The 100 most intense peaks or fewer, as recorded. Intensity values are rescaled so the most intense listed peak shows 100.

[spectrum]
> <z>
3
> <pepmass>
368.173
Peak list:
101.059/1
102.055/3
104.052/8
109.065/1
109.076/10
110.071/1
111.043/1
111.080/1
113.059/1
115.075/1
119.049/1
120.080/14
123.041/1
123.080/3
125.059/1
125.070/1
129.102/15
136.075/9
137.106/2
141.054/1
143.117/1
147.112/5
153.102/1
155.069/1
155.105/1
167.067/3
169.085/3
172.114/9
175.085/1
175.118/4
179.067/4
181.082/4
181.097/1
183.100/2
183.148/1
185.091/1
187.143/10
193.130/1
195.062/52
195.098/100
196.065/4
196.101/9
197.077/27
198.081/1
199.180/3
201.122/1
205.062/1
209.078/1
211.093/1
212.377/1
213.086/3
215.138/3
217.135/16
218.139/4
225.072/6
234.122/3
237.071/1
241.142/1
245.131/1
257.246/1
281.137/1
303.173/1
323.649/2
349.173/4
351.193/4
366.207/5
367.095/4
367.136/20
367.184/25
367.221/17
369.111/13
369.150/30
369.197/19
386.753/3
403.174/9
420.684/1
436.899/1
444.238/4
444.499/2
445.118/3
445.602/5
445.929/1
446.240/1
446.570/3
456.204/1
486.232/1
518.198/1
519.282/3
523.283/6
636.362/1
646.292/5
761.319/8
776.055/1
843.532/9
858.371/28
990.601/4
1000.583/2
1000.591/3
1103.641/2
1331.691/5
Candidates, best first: no confident match
Measured neutral mass: 1101.497 Da

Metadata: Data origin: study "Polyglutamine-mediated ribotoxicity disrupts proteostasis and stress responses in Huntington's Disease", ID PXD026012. Species in the dataset: Homo sapiens and Mus musculus. The sample: method: HCD, Orbitrap MS/MS peak list (MaxQuant). The proteins were cleaved with trypsin. Fragment peaks have been charge-reduced to 1+ wherever their charge could be determined.